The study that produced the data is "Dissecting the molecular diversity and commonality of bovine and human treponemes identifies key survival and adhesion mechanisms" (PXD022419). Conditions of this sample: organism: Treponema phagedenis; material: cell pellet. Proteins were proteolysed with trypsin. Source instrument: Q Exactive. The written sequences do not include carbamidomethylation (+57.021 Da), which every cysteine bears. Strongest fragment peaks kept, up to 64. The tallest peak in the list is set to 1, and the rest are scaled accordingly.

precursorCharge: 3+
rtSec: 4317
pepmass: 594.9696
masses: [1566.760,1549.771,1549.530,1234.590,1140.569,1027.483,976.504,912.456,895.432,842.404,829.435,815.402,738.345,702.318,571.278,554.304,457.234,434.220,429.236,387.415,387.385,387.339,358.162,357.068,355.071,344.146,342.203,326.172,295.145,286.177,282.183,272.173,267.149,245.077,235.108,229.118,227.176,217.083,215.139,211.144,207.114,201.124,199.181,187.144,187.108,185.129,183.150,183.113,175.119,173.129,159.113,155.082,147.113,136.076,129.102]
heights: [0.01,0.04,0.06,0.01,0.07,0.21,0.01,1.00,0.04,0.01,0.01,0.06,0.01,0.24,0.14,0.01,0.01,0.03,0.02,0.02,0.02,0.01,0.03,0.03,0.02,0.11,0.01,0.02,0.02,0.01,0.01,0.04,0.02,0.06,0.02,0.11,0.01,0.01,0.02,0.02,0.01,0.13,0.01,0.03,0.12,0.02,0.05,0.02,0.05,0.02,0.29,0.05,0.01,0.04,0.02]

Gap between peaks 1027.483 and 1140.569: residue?
Difference 113.086, in line with leucine or isoleucine (L/I) (residue mass 113.084).

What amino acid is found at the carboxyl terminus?
That is arginine (R).

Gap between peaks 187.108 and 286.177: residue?
Spacing 99.069 -> valine (V), residue mass 99.068.

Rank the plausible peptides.
SVVEDLLDPIMHCVR
Estimated confidence: almost certain

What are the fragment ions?
175.119	y1
434.220	y3
571.278	y4
702.318	y5
815.402	y6
912.456	y7
1027.483	y8
1140.569	y9
187.108	b2
286.177	b3
895.432	y7-NH3
159.113	a2
183.150	internal PI-CO
199.181	internal LL-CO
201.124	internal VE-CO
211.144	internal PI
217.083	internal ED-CO
227.176	internal LL
229.118	internal VE
245.077	internal ED
326.172	internal LDP
342.203	internal DLL
344.146	internal VED
358.162	internal EDL
457.234	internal VEDL
738.345	internal PIMHCV

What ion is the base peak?
The m/z 912.456 peak is y7, meaning the last 7 residues (PIMHCVR), charge 1+.

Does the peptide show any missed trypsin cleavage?
None.

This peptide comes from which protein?
Chemotaxis protein CheA (cheA, A0A0B7GWL2, Treponema phagedenis), residues 493 to 507; number of other genes with the same peptide: 4.